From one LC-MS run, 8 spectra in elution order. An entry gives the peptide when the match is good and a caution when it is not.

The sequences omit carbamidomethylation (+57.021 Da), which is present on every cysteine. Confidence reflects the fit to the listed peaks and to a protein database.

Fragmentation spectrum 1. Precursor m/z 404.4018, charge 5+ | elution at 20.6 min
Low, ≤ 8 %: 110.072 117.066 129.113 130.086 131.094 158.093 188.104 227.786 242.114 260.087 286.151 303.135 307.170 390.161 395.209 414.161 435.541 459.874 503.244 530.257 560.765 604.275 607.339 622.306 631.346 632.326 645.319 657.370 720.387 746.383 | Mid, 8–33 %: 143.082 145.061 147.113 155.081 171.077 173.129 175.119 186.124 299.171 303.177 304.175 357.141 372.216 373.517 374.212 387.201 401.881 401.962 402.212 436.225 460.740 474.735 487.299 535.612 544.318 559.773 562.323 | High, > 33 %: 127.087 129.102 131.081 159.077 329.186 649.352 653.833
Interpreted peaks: 175.119 [y(1) +R] | 303.177 [y(3) +GA] | 374.212 [y(4) +A] | 487.299 [y(5) +L] | 544.318 [y(6) +G] | 657.370 [y(7) +P(ox)] | 329.186 [y(7)²⁺] | 653.833 [y(13)²⁺] | 436.225 [y(13)³⁺] | 746.383 [y(15)²⁺ +GK] | 535.612 [y(16)³⁺ +P(ox)] | 155.081 [b(2) +GP] | 242.114 [b(3) +S] | 414.161 [b(5) +GD] | 158.093 [y(1)-NH3] | 286.151 [y(3)-NH3] | 645.319 [y(13)-NH3²⁺] | 604.275 [b(13)-NH3²⁺] | 127.087 [a(2)] | 260.087 [SGD internal] | 299.171 [P(ox)GK internal] | 357.141 [PSGD internal] | 110.072 [immonium H] | 129.113 [immonium R]
Possible sequences:
* GPSGDP(ox)GKP(ox)GERGHP(ox)GLAGAR	medium

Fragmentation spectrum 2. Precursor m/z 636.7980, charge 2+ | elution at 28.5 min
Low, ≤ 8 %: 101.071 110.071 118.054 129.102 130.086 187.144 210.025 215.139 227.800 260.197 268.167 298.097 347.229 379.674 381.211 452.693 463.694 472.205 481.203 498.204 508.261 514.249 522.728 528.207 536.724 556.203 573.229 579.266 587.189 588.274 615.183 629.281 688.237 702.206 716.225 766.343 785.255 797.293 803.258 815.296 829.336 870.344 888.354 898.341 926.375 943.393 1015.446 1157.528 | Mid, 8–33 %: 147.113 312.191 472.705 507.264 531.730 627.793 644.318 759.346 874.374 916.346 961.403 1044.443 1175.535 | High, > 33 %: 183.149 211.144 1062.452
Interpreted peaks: 147.113 [y(1) +K] | 260.197 [y(2) +L] | 347.229 [y(3) +S] | 507.264 [y(4) +C] | 644.318 [y(5) +H] | 759.346 [y(6) +D] | 874.374 [y(7) +D] | 961.403 [y(8) +S] | 481.203 [y(8)²⁺] | 1062.452 [y(9) +T] | 531.730 [y(9)²⁺] | 1175.535 [y(10) +L] | 588.274 [y(10)²⁺] | 211.144 [b(2) +PL] | 312.191 [b(3) +T] | 514.249 [b(5) +SD] | 629.281 [b(6) +D] | 766.343 [b(7) +H] | 926.375 [b(8) +C] | 463.694 [b(8)²⁺] | 129.102 [y(1)-H2O] | 130.086 [y(1)-NH3] | 943.393 [y(8)-H2O] | 472.205 [y(8)-H2O²⁺] | 1044.443 [y(9)-H2O] | 522.728 [y(9)-H2O²⁺] | 1157.528 [y(10)-H2O] | 579.266 [y(10)-H2O²⁺] | 381.211 [b(4)-H2O] | 498.204 [b(9)-H2O²⁺] | 183.149 [a(2)] | 627.793 [prec-H2O²⁺] | 187.144 [LT-CO internal] | 215.139 [LT internal] | 298.097 [HC internal] | 110.071 [immonium H]
Possible sequences:
* PLTSDDHCSLK	high
Bond coverage: 10 of 10; Species: Mus musculus

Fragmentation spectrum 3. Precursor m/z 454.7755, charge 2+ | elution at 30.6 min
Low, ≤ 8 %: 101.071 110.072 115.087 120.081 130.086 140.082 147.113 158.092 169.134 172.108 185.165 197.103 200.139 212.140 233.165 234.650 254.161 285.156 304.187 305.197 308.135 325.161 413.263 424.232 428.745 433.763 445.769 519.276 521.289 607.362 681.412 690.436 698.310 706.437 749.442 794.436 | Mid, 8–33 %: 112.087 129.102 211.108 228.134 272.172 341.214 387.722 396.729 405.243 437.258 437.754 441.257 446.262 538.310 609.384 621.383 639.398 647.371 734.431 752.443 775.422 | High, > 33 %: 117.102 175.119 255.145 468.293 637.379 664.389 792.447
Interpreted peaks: 175.119 [y(1) +R] | 272.172 [y(2) +P] | 468.293 [y(4) +PV] | 234.650 [y(4)²⁺] | 681.412 [y(6) +GR] | 341.214 [y(6)²⁺] | 405.243 [y(7)²⁺ +Q] | 228.134 [b(2) +VQ] | 285.156 [b(3) +G] | 441.257 [b(4) +R] | 538.310 [b(5) +P] | 637.379 [b(6) +V] | 734.431 [b(7) +P] | 158.092 [y(1)-NH3] | 254.161 [y(2)-H2O] | 255.145 [y(2)-NH3] | 607.362 [y(5)-NH3] | 304.187 [y(5)-NH3²⁺] | 664.389 [y(6)-NH3] | 792.447 [y(7)-NH3] | 396.729 [y(7)-NH3²⁺] | 211.108 [b(2)-NH3] | 424.232 [b(4)-NH3] | 200.139 [a(2)] | 413.263 [a(4)] | 609.384 [a(6)] | 706.437 [a(7)] | 445.769 [prec-H2O²⁺] | 446.262 [prec-NH3²⁺] | 101.071 [immonium Q] | 112.087 [immonium R-NH3]
Possible sequences:
* VQGRPVPR	high
Bond coverage: 7 of 7; Species: Mus musculus

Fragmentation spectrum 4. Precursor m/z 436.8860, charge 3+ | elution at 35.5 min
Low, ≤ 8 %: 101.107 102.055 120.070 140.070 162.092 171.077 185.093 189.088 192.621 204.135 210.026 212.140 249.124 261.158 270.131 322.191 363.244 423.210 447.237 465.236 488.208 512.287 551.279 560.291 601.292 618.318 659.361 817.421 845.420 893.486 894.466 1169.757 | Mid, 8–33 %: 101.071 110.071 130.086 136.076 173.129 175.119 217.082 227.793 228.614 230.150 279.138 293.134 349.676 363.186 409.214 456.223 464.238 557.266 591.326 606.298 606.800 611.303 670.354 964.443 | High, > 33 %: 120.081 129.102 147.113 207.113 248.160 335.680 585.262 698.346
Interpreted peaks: 147.113 [y(1) +K] | 248.160 [y(2) +T] | 363.186 [y(3) +D] | 464.238 [y(4) +T] | 611.303 [y(5) +F] | 606.298 [y(10)²⁺] | 185.093 [b(2) +PS] | 456.223 [b(4) +RD] | 228.614 [b(4)²⁺] | 585.262 [b(5) +E] | 293.134 [b(5)²⁺] | 698.346 [b(6) +L] | 349.676 [b(6)²⁺] | 845.420 [b(7) +F] | 423.210 [b(7)²⁺] | 129.102 [y(1)-H2O] | 130.086 [y(1)-NH3] | 230.150 [y(2)-H2O] | 162.092 [b(3)-H2O²⁺] | 557.266 [a(5)] | 670.354 [a(6)] | 817.421 [a(7)] | 189.088 [TD-CO internal] | 217.082 [TD internal] | 249.124 [FT internal] | 261.158 [LF internal] | 488.208 [SRDE internal] | 101.107 [immonium K] | 102.055 [immonium E] | 120.081 [immonium F] | 606.800 [y(10)²⁺ M+1]
Possible sequences:
* PSRDELFTDTK	high
Bond coverage: 9 of 10; Species: Mus musculus

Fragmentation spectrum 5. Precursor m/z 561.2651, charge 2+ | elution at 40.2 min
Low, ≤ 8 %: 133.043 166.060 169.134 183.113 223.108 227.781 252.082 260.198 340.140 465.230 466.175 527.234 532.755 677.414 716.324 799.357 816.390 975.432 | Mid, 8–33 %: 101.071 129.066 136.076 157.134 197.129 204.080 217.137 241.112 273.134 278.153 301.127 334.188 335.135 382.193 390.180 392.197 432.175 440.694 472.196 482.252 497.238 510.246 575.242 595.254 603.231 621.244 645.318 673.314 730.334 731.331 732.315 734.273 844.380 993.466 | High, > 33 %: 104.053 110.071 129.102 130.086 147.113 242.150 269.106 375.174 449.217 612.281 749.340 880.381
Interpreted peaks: 147.113 [y(1) +K] | 278.153 [y(2) +M] | 392.197 [y(3) +N] | 449.217 [y(4) +G] | 612.281 [y(5) +Y] | 749.340 [y(6) +H] | 375.174 [y(6)²⁺] | 880.381 [y(7) +M] | 440.694 [y(7)²⁺] | 993.466 [y(8) +I] | 497.238 [y(8)²⁺] | 532.755 [y(9)²⁺ +A] | 129.066 [b(2) +GA] | 242.150 [b(3) +I] | 510.246 [b(5) +MH] | 673.314 [b(6) +Y] | 730.334 [b(7) +G] | 844.380 [b(8) +N] | 129.102 [y(1)-H2O] | 130.086 [y(1)-NH3] | 595.254 [y(5)-NH3] | 732.315 [y(6)-NH3] | 101.071 [a(2)] | 482.252 [a(5)] | 645.318 [a(6)] | 241.112 [MH-CO internal] | 269.106 [MH internal] | 273.134 [HY-CO internal] | 301.127 [HY internal] | 335.135 [YGN internal] | 382.193 [IMH internal] | 466.175 [YGNM internal] | 472.196 [HYGN internal] | 104.053 [immonium M] | 110.071 [immonium H] | 136.076 [immonium Y]
Possible sequences:
* GAIMHYGNMK	high
Bond coverage: 9 of 9; Species: Mus musculus

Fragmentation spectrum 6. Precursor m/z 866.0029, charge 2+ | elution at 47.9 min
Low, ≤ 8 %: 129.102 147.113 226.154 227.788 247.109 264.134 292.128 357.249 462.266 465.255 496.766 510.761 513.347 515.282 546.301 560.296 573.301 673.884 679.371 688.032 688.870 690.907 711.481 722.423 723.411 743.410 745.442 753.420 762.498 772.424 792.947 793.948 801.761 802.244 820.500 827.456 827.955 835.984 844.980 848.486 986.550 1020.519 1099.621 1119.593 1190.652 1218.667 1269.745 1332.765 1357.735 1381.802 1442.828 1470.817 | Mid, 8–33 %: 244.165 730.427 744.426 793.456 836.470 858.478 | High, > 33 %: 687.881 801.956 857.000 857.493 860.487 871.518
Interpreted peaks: 147.113 [y(1) +K] | 244.165 [y(2) +P] | 357.249 [y(3) +I] | 513.347 [y(4) +R] | 711.481 [y(6) +VV] | 871.518 [y(7) +C] | 986.550 [y(8) +D] | 1099.621 [y(9) +I] | 1269.745 [y(11) +GI] | 292.128 [b(2) +QY] | 462.266 [b(3) +K(me3)] | 860.487 [b(7)] | 1020.519 [b(8) +C] | 510.761 [b(8)²⁺] | 1119.593 [b(9) +V] | 560.296 [b(9)²⁺] | 1218.667 [b(10) +V] | 687.881 [b(11)²⁺ +R] | 744.426 [b(12)²⁺ +I] | 792.947 [b(13)²⁺ +P] | 129.102 [y(1)-H2O] | 226.154 [y(2)-H2O] | 793.456 [y(13)-NH3²⁺] | 1357.735 [b(11)-NH3] | 679.371 [b(11)-NH3²⁺] | 1470.817 [b(12)-NH3] | 264.134 [a(2)] | 1190.652 [a(10)] | 857.000 [prec-H2O²⁺] | 857.493 [prec-NH3²⁺]
Possible sequences:
* QYK(me3)GIIDCVVRIPK	fairly high
Bond coverage: 11 of 13

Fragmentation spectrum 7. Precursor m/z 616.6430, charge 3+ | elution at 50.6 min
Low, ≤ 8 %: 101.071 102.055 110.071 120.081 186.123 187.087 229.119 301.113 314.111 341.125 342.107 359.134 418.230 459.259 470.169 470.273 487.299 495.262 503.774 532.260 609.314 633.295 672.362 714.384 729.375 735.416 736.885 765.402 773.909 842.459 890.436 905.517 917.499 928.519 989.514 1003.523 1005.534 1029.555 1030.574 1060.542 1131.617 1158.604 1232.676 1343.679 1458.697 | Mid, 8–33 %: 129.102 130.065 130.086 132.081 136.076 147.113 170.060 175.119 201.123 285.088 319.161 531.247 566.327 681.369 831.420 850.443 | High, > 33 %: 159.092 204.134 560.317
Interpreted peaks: 147.113 [y(1) +K] | 204.134 [y(2) +G] | 319.161 [y(3) +D] | 418.230 [y(4) +V] | 917.499 [y(8)] | 459.259 [y(8)²⁺] | 1030.574 [y(9) +L] | 1131.617 [y(10) +T] | 566.327 [y(10)²⁺] | 1232.676 [y(11) +T] | 681.369 [y(12)²⁺ +E] | 773.909 [y(14)²⁺ +GQ] | 831.420 [y(15)²⁺ +N(deam)] | 359.134 [b(3) +WN(deam)G] | 129.102 [y(1)-H2O] | 130.086 [y(1)-NH3] | 186.123 [y(2)-H2O] | 672.362 [y(12)-H2O²⁺] | 736.885 [y(13)-NH3²⁺] | 765.402 [y(14)-NH3²⁺] | 285.088 [b(2)-NH3] | 341.125 [b(3)-H2O] | 342.107 [b(3)-NH3] | 470.169 [b(4)-NH3] | 301.113 [N(deam)GQ internal] | 101.071 [immonium Q] | 102.055 [immonium E] | 159.092 [immonium W]
Possible sequences:
* WN(deam)GQETTLTRELVDGK	fairly high
Bond coverage: 12 of 15; Species: Mus musculus

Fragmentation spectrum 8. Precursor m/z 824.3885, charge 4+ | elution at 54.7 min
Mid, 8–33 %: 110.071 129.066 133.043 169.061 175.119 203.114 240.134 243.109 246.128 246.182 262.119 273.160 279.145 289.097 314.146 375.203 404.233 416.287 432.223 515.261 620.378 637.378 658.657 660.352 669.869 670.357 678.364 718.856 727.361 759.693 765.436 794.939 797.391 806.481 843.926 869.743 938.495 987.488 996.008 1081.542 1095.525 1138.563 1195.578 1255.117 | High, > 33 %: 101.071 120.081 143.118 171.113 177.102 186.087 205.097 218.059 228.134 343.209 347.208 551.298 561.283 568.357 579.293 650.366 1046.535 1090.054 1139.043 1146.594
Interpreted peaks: 175.119 [y(1) +R] | 343.209 [y(3) +PA] | 568.357 [y(5) +PK] | 718.856 [y(12)²⁺] | 843.926 [y(14)²⁺ +HL] | 987.488 [y(17)²⁺ +TGE] | 658.657 [y(17)³⁺] | 1095.525 [y(19)²⁺ +TD] | 1139.043 [y(20)²⁺ +S] | 759.693 [y(20)³⁺] | 1195.578 [y(21)²⁺ +L] | 797.391 [y(21)³⁺] | 869.743 [y(23)³⁺ +GC] | 171.113 [b(2) +GI] | 228.134 [b(3) +G] | 375.203 [b(4) +F] | 432.223 [b(5) +G] | 637.378 [y(6)-H3PO4] | 765.436 [y(7)-H3PO4] | 669.869 [y(12)-H3PO4²⁺] | 794.939 [y(14)-H3PO4²⁺] | 938.495 [y(17)-H3PO4²⁺] | 996.008 [y(18)-H3PO4²⁺] | 1046.535 [y(19)-H3PO4²⁺] | 1090.054 [y(20)-H3PO4²⁺] | 1146.594 [y(21)-H3PO4²⁺] | 1255.117 [y(23)-H3PO4²⁺] | 143.118 [a(2)] | 347.208 [a(4)] | 129.066 [GA internal] | 177.102 [GF-CO internal] | 186.087 [GQ internal] | 205.097 [GF internal] | 218.059 [GC internal] | 243.109 [GQG internal] | 262.119 [GFG internal] | 289.097 [AGC internal] | 314.146 [GQGA internal] | 101.071 [immonium Q] | 110.071 [immonium H] | 120.081 [immonium F] | 133.043 [immonium C(cam)]
Possible sequences:
* GIGFGQGAGCLSTDTGEHLGLQFQQS(ph)PKPAR	high
Bond coverage: 14 of 30; Species: Mus musculus

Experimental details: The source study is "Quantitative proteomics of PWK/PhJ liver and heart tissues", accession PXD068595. The sample was sourced from Mus musculus. Study of the PWK/PhJ mouse as a model of diet-induced steatohepatitis with cardiac dysfunction. Male and female mice housed at thermoneutral or room temperature were fed chow or Western diet, and liver and heart tissues were profiled by label-free proteomics. Recorded for this sample: strain: PWK/PhJ; material: heart. The proteins had been digested by trypsin. Acquired on Orbitrap Exploris 480 with HCD.